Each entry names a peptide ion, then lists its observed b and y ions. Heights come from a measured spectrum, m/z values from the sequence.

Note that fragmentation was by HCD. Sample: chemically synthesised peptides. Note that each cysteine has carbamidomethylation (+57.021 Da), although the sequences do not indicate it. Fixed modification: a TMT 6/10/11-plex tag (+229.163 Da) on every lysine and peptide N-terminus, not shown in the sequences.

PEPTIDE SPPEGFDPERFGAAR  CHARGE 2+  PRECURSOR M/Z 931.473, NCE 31
[175.1190,90] <y(1)>
[317.2022,170] <b(1)>
[374.2146,10] <y(4)>
[452.2434,60] <y(8)++>
[521.2831,50] <y(5)>
[611.8018,50] <y(11)++>
[640.3503,100] <b(4)>
[677.3842,80] <y(6)>
[724.8495,10] <y(13)++>
[773.3804,340] <b(12)++>
[808.8990,10] <b(13)++>
[844.4402,70] <b(6)>
[903.4796,979] <y(8)>
[959.4672,999] <b(7)>
[1185.5625,40] <b(9)>
[1222.5963,70] <y(11)>
[1341.6637,10] <b(10)>
[1448.6917,10] <y(13)>
[1545.7535,40] <b(12)>
[1687.8278,30] <b(14)>

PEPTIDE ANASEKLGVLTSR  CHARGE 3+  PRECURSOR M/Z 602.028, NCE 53
[175.1190,999] <y(1)>
[262.1510,250] <y(2)>
[301.2073,599] <b(1)>
[363.1987,120] <y(3)>
[415.2502,729] <b(2)>
[476.2827,110] <y(4)>
[486.2874,380] <b(3)>
[530.3136,350] <b(6)++>
[573.3194,270] <b(4)>
[575.3511,50] <y(5)>
[586.8556,100] <b(7)++>
[615.3663,220] <b(8)++>
[632.3726,150] <y(6)>
[702.3620,310] <b(5)>
[745.4567,90] <y(7)>
[815.4824,40] <b(12)++>

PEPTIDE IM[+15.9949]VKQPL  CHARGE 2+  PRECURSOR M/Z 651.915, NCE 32
[132.1019,30] <y(1)>
[229.1547,240] <y(2)>
[343.2543,569] <b(1)>
[357.2133,20] <y(3)>
[473.8116,200] <b(4)++>
[490.2897,110] <b(2)>
[537.8409,999] <b(5)++>
[586.3673,210] <b(6)++>
[589.3581,80] <b(3)>
[714.4711,160] <y(4)>
[813.5396,90] <y(5)>
[946.6160,20] <b(4)>
[960.5750,120] <y(6)>
[1074.6746,90] <b(5)>